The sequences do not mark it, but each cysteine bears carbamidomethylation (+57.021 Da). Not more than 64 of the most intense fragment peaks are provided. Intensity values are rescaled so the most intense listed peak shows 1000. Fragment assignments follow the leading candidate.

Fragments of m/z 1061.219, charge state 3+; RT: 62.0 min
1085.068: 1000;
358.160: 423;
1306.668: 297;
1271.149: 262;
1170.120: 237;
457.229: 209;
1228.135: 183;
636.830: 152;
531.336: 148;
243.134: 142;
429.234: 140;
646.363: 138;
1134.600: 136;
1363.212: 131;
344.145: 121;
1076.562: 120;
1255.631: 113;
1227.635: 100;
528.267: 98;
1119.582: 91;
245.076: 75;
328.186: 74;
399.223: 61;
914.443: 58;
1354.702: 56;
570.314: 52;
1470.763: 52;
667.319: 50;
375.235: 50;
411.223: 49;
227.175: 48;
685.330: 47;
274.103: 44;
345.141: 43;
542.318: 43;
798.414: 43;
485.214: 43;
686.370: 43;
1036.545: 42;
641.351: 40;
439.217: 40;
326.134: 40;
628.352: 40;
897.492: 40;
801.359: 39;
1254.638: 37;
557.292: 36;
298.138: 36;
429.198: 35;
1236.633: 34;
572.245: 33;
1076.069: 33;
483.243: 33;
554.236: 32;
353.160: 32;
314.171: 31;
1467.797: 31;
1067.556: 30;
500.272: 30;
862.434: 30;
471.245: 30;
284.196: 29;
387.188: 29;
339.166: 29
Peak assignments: 227.175 int II; 243.134 b2; 245.076 int ED; 274.103 int ASD; 284.196 int VLA; 314.171 int LAE; 326.134 int EDV-H2O; 328.186 int DVL; 344.145 int EDV; 345.141 int ASDA; 358.160 b3; 375.235 y3; 387.188 int LASD; 399.223 int DVLA; 411.223 int PLAE; 429.234 a4; 439.217 b4-H2O; 457.229 b4; 485.214 int PSWN; 531.336 y4; 542.318 a5; 570.314 b5; 572.245 int PSWNS; 628.352 y5-H2O; 636.830 y11(2+); 641.351 b6; 646.363 y5; 685.330 int PSWNSI; 686.370 y12(2+); 862.434 y7; 914.443 b9; 1036.545 y18(2+); 1076.069 y19-H2O(2+); 1076.562 y19-NH3(2+); 1085.068 y19(2+); 1134.600 y20(2+); 1170.120 y21(2+); 1227.635 y22(2+); 1228.135 y22(2+) isotope; 1254.638 y11-H2O; 1255.631 y11-NH3; 1271.149 y23(2+); 1306.668 y24(2+); 1354.702 y12-NH3; 1363.212 y25(2+)
Assignment: IEDVLASDAVPSWNSIIVPLAETDDRLSR
Match confidence: 0.99
Modified residues: none
Theoretical neutral mass: 3180.6303 Da
Intensity explained: 87%
Cleavages seen: 16 of 28
Protein match: oligopeptidase A (prlC, B6EP81)
Location: 37-65
Taxon: Aliivibrio salmonicida

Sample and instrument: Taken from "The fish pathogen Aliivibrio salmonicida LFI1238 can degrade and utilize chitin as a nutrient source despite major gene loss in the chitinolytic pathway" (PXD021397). Organism: Aliivibrio salmonicida LFI1238. The sample: strain: LFI1238; medium: minimal medium with 1% beta-chitin as sole carbon source; time: mid-exponential phase. Peptides were produced with trypsin as the protease. The instrument was Q Exactive, and the fragmentation method was HCD.